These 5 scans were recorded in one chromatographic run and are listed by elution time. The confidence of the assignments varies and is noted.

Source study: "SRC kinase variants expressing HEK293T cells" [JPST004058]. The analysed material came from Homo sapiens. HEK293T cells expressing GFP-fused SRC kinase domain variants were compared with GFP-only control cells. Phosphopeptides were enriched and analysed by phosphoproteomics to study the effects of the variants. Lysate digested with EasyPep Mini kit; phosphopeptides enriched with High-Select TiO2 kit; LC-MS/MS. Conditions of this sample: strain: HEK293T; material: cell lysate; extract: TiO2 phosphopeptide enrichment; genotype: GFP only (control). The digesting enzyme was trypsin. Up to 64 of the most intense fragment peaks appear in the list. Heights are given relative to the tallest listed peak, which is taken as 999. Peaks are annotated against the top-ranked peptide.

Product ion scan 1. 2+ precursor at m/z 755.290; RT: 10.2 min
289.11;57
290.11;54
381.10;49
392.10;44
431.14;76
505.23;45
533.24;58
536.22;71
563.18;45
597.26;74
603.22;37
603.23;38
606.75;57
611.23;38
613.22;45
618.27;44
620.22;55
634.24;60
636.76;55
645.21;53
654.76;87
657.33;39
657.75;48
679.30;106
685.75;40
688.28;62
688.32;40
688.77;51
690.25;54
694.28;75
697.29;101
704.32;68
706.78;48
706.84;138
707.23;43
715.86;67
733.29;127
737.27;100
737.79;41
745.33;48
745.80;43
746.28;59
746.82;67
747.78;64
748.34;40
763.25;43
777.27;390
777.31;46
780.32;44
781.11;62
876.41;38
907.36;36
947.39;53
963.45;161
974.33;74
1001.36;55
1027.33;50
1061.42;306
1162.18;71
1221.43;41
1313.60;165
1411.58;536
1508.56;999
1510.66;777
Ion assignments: 603.22: y5 | 690.25: y6 | 777.27: y7 | 947.39: y9 | 1061.42: y11 | 611.23: y12²⁺ | 654.76: y13²⁺ | 289.11: b3 | 563.18: b6 | 620.22: b7 | 733.29: b8 | 907.36: b10 | 505.23: y5-H3PO4 | 679.30: y7-H3PO4 | 963.45: y11-H3PO4 | 431.14: b4-H2O | 746.28: parent-H2O²⁺
Suggested sequence: NSSC[+57.0215]GGGISSSSS[+79.9663]SR (30%); or NSSC[+57.0215]GGGISSSSSS[+79.9663]R (25%); or NSSC[+57.0215]GGGISSSS[+79.9663]SSR (25%); or NSSC[+57.0215]GGGISSS[+79.9663]SSSR (20%)

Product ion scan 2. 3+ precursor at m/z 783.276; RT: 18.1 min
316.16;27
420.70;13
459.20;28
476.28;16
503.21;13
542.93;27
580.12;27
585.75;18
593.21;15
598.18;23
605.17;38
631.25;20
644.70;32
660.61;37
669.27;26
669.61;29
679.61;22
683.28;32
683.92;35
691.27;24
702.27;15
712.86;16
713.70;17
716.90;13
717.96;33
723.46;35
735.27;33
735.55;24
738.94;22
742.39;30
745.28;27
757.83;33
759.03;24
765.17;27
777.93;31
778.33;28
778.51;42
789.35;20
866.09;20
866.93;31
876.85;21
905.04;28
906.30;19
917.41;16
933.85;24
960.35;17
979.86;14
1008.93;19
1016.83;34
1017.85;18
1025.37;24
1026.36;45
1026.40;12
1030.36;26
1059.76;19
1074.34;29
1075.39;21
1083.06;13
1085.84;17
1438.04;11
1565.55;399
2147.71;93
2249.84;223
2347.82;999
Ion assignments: 459.20: y6²⁺ | 1016.83: y15²⁺ | 2147.71: y16 | 1074.34: y16²⁺ | 598.18: b5 | 1025.37: y16-H3PO4²⁺ | 960.35: b9-H3PO4 | 2347.82: parent
Suggested sequence: SLDS[+79.9663]DESEDEEDDY[+79.9663]QQKR (75%); or SLDSDES[+79.9663]EDEEDDY[+79.9663]QQKR (10%)

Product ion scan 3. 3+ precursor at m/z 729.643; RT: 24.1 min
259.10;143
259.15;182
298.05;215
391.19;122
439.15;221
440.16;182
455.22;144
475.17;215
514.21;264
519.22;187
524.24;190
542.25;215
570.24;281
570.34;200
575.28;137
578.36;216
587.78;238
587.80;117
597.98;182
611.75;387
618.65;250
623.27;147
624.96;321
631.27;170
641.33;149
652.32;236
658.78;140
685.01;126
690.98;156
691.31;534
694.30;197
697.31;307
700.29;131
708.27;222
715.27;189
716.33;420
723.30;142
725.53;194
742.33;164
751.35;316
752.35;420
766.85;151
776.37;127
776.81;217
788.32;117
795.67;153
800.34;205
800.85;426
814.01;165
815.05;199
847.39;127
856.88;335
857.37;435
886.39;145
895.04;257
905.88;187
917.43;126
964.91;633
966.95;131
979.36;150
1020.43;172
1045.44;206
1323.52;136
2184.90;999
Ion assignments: 391.19: y3 | 847.39: y7 | 700.29: y11²⁺ | 800.34: y13²⁺ | 856.88: y14²⁺ | 964.91: y16²⁺ | 259.10: b2 | 475.17: b4 | 788.32: b7 | 1045.44: y9-H3PO4 | 751.35: y13-H3PO4²⁺ | 905.88: y15-NH3²⁺ | 1020.43: y17-H2O²⁺ | 570.24: b5-H2O | 1323.52: b11-NH3 | 857.37: y14²⁺ iso1
Suggested sequence: EETDIAEQKS[+79.9663]EPMEVDEK (90%)

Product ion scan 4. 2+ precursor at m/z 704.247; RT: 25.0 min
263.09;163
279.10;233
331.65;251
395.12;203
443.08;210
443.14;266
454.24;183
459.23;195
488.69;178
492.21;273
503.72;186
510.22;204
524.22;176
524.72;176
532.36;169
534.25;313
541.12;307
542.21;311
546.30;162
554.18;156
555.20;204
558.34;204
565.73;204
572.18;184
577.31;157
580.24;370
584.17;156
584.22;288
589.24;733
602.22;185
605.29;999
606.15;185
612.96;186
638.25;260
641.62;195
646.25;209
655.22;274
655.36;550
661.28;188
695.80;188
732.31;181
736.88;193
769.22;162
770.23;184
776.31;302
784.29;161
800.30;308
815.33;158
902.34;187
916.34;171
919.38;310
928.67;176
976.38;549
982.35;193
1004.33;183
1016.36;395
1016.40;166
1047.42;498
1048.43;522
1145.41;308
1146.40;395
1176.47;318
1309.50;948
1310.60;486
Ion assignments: 263.09: y2 | 492.21: b5 | 605.29: b6 | 1016.36: b9 | 1145.41: b10 | 1047.42: b10-H3PO4 | 1176.47: b11-H3PO4 | 1048.43: b10-H3PO4 iso1
Suggested sequence: AAAYDIS[+79.9663]EDEED (90%)

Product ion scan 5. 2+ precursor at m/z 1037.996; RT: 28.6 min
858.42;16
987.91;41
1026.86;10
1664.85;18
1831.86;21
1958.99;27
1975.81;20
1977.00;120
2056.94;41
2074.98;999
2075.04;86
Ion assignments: 858.42: y7 | 1664.85: y14 | 1831.86: y15 | 2074.98: parent
Suggested sequence: DKS[+79.9663]PVREPIDNLTPEER (60%); or other (40%)